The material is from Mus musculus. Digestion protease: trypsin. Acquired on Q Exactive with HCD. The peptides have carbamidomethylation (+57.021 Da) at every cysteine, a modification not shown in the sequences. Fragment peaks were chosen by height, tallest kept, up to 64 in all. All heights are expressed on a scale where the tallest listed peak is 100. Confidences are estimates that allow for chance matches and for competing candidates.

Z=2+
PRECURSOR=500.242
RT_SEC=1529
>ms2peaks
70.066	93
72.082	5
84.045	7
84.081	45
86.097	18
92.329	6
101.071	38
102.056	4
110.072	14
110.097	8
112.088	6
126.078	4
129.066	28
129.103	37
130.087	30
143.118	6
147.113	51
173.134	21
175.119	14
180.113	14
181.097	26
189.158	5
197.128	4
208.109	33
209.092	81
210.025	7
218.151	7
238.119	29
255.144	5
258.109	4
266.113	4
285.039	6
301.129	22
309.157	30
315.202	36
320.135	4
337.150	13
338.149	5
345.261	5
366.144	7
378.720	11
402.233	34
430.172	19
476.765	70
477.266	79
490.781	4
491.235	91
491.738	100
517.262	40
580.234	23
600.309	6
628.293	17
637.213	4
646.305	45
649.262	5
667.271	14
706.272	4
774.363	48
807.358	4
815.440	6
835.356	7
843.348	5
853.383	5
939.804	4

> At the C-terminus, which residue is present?
K (lysine).

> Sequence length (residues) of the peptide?
Peptide length = 10 residues.

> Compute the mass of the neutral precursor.
998.469 Da, from (m/z − 1.00728) × 2.

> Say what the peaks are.
* 147.113 = y1 +K
* 218.151 = y2 +A
* 315.202 = y3 +P
* 402.233 = y4 +S
* 517.262 = y5 +D
* 646.305 = y6 +E
* 774.363 = y8 +GA
* 129.103 = y1-H2O
* 130.087 = y1-NH3
* 628.293 = y6-H2O
* 208.109 = b2-H2O
* 209.092 = b2-NH3
* 266.113 = b3-NH3
* 337.150 = b4-NH3
* 580.234 = b6-H2O
* 667.271 = b7-H2O
* 835.356 = b9-H2O
* 101.071 = a1
* 255.144 = a3
* 491.235 = precursor-H2O++
* 129.066 = internal-GA
* 258.109 = internal-GAE
* 70.066 = Imm-P
* 84.045 = Imm-E-H2O
* 84.081 = Imm-K-NH3
* 102.056 = Imm-E
* 491.738 = precursor-H2O++ 13C

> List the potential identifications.
QPGAEDSPAK
P(correct): 0.99